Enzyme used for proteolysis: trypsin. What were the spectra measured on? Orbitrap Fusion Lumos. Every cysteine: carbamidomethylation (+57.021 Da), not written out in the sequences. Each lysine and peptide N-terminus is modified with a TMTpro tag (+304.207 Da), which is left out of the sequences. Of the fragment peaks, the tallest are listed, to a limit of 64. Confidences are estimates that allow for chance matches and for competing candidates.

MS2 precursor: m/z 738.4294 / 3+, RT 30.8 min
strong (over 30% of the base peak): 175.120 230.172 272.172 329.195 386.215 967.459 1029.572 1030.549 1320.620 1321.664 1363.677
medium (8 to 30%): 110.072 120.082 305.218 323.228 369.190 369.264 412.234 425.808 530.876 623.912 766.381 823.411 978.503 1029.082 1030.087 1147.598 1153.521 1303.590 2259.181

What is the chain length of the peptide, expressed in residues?
Residue count: 17.

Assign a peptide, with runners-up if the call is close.
KLPLADGSGPGPEPGGR [99%]

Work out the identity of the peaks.
175.12 = y1; 305.22 = whole tag; 369.19 = y4-NH3; 369.26 = b1++; 386.22 = y4; 425.81 = b2++; 530.88 = b4++; 623.91 = b6++; 766.38 = y8; 823.41 = y9; 967.46 = y11; 1153.52 = y13; 1363.68 = y15

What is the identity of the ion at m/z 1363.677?
m/z 1363.677 represents y15, namely the last 15 residues (PLADGSGPGPEPGGR), charge 1+.

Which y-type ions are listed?
y1, y4, y8, y9, y11, y13 and y15.